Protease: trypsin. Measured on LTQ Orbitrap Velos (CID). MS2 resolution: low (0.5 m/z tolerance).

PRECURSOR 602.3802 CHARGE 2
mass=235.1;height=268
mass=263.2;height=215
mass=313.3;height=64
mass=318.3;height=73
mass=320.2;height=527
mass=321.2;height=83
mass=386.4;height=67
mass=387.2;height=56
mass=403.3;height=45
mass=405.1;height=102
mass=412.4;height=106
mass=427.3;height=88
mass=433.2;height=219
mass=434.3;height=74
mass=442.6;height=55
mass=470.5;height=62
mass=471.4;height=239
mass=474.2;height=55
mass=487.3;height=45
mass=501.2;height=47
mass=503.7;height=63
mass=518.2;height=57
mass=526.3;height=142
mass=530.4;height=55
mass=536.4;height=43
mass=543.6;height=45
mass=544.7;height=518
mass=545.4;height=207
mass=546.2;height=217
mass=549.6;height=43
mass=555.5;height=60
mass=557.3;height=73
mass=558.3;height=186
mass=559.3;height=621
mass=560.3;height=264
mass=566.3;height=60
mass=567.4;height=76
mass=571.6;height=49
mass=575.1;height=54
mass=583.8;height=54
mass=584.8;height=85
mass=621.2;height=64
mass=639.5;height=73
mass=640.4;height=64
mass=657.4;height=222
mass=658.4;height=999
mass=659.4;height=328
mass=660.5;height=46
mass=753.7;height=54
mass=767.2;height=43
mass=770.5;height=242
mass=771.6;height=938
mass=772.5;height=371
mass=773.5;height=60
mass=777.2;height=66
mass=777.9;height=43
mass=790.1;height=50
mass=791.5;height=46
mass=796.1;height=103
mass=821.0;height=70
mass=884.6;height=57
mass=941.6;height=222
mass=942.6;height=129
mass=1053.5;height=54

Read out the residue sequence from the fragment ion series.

The precursor ion (m/z 602.3802, charge 2+) has a neutral mass of 1202.746 Da.

y series, read from the C-terminus, beginning at water plus a proton (19.018):
y2 313.3: +294.3 = possibly F + F, or F + M(+15.99), or M + Y, or M(+15.99) + M(+15.99) (order not shown)
y3 412.4: +99.1 = V
y4 559.3: +146.9 = F
y5 658.4: +99.1 = V
y6 771.6: +113.2 = L/I
y7 884.6: +113.0 = L/I
y8 941.6: +57.0 = G
MH+ - last y ion: 262.2 = possibly D + F, or D + M(+15.99), or M + M, or V + Y (order not shown)

From the N-terminus, the b series, with one proton (1.007) as its origin:
b2 263.2: +262.2 = possibly D + F, or D + M(+15.99), or M + M, or V + Y (order not shown)
b3 320.2: +57.0 = G
b4 433.2: +113.0 = L/I
b5 546.2: +113.0 = L/I
b(n) 1053.5: +507.3 = a stretch that the mass alone does not identify
Whole peptide (MH+, less water) minus the last b ion: 132.2 = a stretch that the mass alone does not identify

Joining the ladders at b 1053.5 and y 313.3: 162.0 = a stretch that the mass alone does not identify

Sequence with mass gaps: [262.2 Da]GLLVFV[162.0 Da][132.2 Da]. Any L could be I.

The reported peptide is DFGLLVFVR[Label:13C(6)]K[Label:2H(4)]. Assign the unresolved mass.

262.2: DF, 262.095 by calculation
162.0: R[Label:13C(6)], 162.121 by calculation
132.2: K[Label:2H(4)], 132.120 by calculation
Total: 1202.742 Da calculated, 1202.746 Da from the precursor.

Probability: 99%
Fragment matches: {"235.1": "a2", "263.2": "b2", "313.3": "y2", "320.2": "b3", "386.4": "y6++", "405.1": "a4", "412.4": "y3", "433.2": "b4", "434.3": "b4 M+1", "471.4": "y8++", "544.7": "y9++", "546.2": "b5", "559.3": "y4", "560.3": "y4 M+1", "658.4": "y5", "659.4": "y5 M+1", "771.6": "y6", "772.5": "y6 M+1", "884.6": "y7", "941.6": "y8", "942.6": "y8 M+1", "1053.5": "b9"}